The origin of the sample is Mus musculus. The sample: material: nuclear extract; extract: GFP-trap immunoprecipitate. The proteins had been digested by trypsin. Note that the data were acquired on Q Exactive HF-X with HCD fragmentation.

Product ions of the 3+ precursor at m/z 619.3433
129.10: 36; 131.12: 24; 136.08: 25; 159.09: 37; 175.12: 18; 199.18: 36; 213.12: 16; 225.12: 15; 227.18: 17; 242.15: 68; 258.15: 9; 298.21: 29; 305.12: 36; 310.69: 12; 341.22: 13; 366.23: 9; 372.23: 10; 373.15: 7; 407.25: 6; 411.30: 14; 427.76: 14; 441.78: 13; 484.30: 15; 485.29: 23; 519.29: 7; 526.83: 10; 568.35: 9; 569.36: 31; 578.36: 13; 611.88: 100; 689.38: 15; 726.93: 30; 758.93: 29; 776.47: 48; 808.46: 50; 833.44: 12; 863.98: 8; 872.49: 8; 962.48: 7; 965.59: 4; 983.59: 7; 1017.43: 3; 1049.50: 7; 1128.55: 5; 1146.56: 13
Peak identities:
y4: 519.29
y6: 833.44
y7: 962.48
y8: 1049.50
y9: 1146.56
b2: 227.18
b3: 298.21
b4: 411.30
y1-H2O: 129.10
y2-NH3: 258.15
y9-H2O: 1128.55
a2: 199.18
W immonium: 159.09
Best candidate: LIALIWPSEWQMIQK
Assignment confidence: confident, 99%
Alternatives: -
Modified residues: none; Chemical formula: C89H138N20O21S; Precursor error: +0.8 ppm; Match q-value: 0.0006; From protein: Ubiquitin carboxyl-terminal hydrolase 48 (Usp48, A2ALR9); Protein positions: 796-810; Organism: Mus musculus; Observed mass: 1855.008 Da